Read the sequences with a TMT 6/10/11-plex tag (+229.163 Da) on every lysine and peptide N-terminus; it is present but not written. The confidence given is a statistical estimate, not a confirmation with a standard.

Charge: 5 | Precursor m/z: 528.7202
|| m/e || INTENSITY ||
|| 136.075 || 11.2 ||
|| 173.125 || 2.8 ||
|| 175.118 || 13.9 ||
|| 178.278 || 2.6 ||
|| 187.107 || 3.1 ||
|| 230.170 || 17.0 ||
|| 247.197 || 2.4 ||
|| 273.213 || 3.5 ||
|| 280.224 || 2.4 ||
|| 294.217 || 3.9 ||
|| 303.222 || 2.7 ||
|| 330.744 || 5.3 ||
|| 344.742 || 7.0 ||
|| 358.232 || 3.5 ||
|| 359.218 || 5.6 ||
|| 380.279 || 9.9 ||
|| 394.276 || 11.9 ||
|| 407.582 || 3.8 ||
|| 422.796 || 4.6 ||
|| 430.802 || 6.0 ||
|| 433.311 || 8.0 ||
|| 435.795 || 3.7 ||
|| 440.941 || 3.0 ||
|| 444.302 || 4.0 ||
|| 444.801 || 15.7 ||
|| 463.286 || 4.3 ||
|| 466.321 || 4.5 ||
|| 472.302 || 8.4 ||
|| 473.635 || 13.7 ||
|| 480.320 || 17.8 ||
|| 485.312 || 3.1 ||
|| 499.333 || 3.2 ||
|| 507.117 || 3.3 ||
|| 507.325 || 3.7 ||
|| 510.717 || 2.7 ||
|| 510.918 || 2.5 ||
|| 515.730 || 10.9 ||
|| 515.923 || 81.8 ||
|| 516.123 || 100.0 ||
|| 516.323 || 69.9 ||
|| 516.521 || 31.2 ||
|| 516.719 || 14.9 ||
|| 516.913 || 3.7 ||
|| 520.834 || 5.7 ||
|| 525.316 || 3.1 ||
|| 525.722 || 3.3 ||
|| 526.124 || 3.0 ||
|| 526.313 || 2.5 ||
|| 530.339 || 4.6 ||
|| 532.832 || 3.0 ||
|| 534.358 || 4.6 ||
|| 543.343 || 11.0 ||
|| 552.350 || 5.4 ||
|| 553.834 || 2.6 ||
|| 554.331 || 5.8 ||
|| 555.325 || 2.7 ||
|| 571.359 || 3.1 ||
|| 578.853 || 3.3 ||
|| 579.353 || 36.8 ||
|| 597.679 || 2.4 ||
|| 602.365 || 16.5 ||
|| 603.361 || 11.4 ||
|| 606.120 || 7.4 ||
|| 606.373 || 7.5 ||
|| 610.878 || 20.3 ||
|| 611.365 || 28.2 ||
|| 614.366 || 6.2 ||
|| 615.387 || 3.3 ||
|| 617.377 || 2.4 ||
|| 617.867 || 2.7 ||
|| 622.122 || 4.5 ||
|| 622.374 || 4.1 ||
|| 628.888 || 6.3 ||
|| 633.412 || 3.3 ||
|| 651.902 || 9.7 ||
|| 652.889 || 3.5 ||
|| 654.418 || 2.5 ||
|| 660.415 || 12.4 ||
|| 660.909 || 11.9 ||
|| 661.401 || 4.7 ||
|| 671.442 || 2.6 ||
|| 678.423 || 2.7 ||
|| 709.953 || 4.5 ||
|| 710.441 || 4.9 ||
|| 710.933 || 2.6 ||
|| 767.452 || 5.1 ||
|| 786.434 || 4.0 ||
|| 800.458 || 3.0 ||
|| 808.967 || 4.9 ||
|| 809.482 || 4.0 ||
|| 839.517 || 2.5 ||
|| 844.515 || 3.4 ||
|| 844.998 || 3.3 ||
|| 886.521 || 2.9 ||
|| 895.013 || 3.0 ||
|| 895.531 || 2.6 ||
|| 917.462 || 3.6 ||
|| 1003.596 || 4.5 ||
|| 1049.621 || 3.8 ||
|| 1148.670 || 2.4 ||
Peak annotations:
- y1, 175.118
- y8^2, 610.878
- y8^3, 407.582
- y9^2, 660.415
- y10^2, 709.953
- y10^3, 473.635
- y11^2, 767.452
- b1^2, 294.217
- b2^2, 344.742
- b3^2, 394.276
- b4^2, 444.801
- b5^2, 480.320
- b6^2, 553.834
- y6-NH3^2, 485.312
- y7-NH3^2, 520.834
- y8-NH3^2, 602.365
- y9-NH3^2, 651.902
- b2-NH3, 671.442
- b4-H2O^2, 435.795
- prec-CH4SO^5, 515.923
- prec-NH3^5, 525.316
- imm. Y, 136.075
- cleaved tag, 230.170
- prec-CH4SO^5 M+1, 516.123
- prec-CH4SO^5 M+2, 516.323
- prec-CH4SO^5 M+3, 516.521
Rank 1: KTVTAM(+15.99)DVVYALKRQGR
Estimated confidence: near certain, 99%
Theoretical neutral mass: 2638.5561 Da | Share of listed intensity explained: 55% | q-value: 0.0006 | Protein's organism: Homo sapiens | Measured neutral mass: 2638.565 Da | Residues the ladder does not order: Y10-G16

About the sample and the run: Organisms in this study: Homo sapiens and Rattus norvegicus. Digestion of the proteins employed Arg-C. Mass spectrometer Orbitrap Fusion Lumos, fragmentation HCD.